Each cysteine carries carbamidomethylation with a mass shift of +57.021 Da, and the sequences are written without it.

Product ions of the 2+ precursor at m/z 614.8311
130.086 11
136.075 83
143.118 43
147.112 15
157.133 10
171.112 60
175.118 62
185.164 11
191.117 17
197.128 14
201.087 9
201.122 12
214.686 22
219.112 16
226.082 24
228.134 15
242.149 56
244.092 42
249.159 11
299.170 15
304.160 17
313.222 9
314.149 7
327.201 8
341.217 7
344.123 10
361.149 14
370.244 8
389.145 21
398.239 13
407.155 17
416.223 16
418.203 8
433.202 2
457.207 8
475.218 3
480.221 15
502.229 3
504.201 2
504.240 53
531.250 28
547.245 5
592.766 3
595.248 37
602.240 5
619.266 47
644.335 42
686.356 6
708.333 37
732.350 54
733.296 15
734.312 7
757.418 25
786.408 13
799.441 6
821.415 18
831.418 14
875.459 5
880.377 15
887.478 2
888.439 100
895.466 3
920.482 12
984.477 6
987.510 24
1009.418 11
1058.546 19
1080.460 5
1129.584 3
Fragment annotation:
y8: 888.439
y1: 175.118
b2: 171.112
b3: 242.149
y6: 732.350
y4: 504.240
y5: 619.266
a2: 143.118
y9: 987.510
y10: 1058.546
y2: 304.160
internal AAVG: 299.170
internal AVG: 228.134
y7: 831.418
b5: 398.239
internal AE: 201.087
a4: 313.222
a5: 370.244
internal AVGV: 327.201
b4: 341.217
y5-NH3: 602.240
y11: 1129.584
y3: 433.202
Possible peptides:
- VAAVGVIDAEER 99%
Mods: none
Theoretical neutral mass: 1227.6459 Da
Precursor mass error: +1.4 ppm
Matched intensity: 47%
Backbone bonds with an ion: 11 of 11
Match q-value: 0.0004
Neutral mass: 1227.648 Da

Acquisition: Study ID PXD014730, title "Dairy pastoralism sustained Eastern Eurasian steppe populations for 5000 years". Experimental condition: organism: Homo sapiens (ancient); material: dental calculus; extract: demineralized, SP3 protein extraction. Digestion was done with trypsin. For these measurements the instrument was Q Exactive.